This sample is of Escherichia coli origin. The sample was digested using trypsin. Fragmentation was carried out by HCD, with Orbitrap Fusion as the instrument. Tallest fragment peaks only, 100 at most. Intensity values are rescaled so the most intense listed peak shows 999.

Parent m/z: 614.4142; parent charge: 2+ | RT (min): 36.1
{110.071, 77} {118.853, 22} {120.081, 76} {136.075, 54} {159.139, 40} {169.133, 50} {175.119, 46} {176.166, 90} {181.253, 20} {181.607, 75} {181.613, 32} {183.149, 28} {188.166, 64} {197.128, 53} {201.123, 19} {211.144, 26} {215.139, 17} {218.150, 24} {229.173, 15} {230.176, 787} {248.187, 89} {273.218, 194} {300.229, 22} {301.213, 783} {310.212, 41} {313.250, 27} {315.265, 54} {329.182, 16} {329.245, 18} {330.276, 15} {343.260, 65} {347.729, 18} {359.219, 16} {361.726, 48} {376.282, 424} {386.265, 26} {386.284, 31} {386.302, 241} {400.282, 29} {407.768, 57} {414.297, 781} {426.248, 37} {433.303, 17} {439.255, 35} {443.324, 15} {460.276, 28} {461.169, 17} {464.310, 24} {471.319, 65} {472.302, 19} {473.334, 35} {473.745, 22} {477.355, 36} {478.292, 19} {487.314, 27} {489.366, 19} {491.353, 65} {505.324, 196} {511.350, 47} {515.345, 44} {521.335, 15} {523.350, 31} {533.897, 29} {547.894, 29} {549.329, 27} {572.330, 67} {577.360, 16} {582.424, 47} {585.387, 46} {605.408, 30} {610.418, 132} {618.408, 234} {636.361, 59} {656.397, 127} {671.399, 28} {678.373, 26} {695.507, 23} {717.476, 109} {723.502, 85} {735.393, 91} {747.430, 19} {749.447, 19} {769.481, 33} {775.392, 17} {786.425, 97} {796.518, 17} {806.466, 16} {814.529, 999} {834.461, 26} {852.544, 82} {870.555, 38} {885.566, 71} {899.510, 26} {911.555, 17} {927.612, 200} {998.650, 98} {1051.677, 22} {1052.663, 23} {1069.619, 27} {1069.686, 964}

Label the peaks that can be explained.
376.282 = y1, 505.324 = y2, 618.408 = y3, 717.476 = y4, 814.529 = y5, 407.768 = y5 2+, 927.612 = y6, 464.310 = y6 2+, 301.213 = b1, 414.297 = b2, 511.350 = b3, 610.418 = b4, 723.502 = b5, 852.544 = b6, 487.314 = y2-H2O, 796.518 = y5-H2O, 273.218 = a1, 386.302 = a2, 582.424 = a4, 695.507 = a5, 605.408 = precursor-H2O 2+, 169.133 = int. PV-CO, 183.149 = int. LP-CO, 197.128 = int. PV, 211.144 = int. LP, 310.212 = int. LPV

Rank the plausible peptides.
[TMT6plex]-ALPVLEK[TMT6plex]
Reliability: 98%

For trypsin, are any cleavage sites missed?
Missed sites: 0.

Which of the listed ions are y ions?
y1, y2, y3, y4, y5 and y6.

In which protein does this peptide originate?
Catalase-peroxidase 1 (katG1, Q7A978), residues 509 to 515.

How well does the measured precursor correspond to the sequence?
Error +10.9 ppm vs. calculated m/z 614.4075.